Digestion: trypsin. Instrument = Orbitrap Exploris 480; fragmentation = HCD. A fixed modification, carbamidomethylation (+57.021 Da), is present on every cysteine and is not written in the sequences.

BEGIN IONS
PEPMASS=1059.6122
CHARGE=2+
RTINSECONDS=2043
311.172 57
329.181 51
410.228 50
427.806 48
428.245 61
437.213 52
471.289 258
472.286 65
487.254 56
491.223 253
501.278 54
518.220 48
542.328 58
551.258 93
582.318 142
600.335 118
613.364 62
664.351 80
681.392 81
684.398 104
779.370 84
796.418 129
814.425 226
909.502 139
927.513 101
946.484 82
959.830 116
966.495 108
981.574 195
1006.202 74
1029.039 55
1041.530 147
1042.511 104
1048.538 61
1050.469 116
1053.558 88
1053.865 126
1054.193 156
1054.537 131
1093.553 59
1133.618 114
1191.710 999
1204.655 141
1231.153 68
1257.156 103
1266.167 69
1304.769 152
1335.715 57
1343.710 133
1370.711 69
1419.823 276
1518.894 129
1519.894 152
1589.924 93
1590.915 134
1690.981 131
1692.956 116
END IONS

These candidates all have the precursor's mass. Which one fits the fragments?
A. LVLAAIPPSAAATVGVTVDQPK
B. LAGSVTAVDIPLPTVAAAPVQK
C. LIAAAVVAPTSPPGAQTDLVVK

B
Matched b and y ions stand at 2 for A, 16 for B and 0 for C.

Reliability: very high
Identified fragments: 471.289 y4, 542.328 y5 +A, 613.364 y6 +A, 684.398 y7 +A, 981.574 y10 +PTV, 1191.710 y12 +PL, 1304.769 y13 +I, 1419.823 y14 +D, 1518.894 y15 +V, 1589.924 y16 +A, 1690.981 y17 +T, 329.181 b4, 428.245 b5 +V, 600.335 b7 +TA, 814.425 b9 +VD, 927.513 b10 +I, 311.172 b4-18, 582.318 b7-18, 681.392 b8-18, 796.418 b9-18, 909.502 b10-18, 1519.894 y15 13C, 1590.915 y16 13C